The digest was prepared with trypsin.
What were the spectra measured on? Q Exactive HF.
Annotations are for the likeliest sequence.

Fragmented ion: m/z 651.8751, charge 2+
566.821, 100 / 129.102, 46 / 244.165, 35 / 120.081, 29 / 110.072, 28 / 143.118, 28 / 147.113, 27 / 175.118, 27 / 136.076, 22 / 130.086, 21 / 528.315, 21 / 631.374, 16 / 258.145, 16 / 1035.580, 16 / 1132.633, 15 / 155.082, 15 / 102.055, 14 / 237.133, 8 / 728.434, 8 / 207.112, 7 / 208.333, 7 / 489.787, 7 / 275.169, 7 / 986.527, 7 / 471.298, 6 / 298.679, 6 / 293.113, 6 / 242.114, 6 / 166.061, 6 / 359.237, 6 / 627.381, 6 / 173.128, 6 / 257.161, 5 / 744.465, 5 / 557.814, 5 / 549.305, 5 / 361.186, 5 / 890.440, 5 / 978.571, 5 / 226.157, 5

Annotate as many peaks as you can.
m/z 566.82: y10^2
m/z 129.10: y1-18
m/z 120.08: imm(F)
m/z 143.12: a2
m/z 147.11: y1
m/z 130.09: y1-17
m/z 631.37: y5
m/z 258.15: y2-17
m/z 1035.58: y9
m/z 1132.63: y10
m/z 155.08: internal PG
m/z 102.06: imm(E)
m/z 489.79: y8^2
m/z 275.17: y2
m/z 242.11: internal PGS
m/z 257.16: y2-18
m/z 744.47: y6
m/z 557.81: y10-18^2
m/z 978.57: y8

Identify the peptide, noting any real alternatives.
GLPGSFIKEVQK
Estimated probability: 0.99
Runners-up: n/a

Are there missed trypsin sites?
Count: 1. Location: after K8.

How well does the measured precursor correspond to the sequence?
We calculate m/z 651.8744, so the error is +1.0 ppm.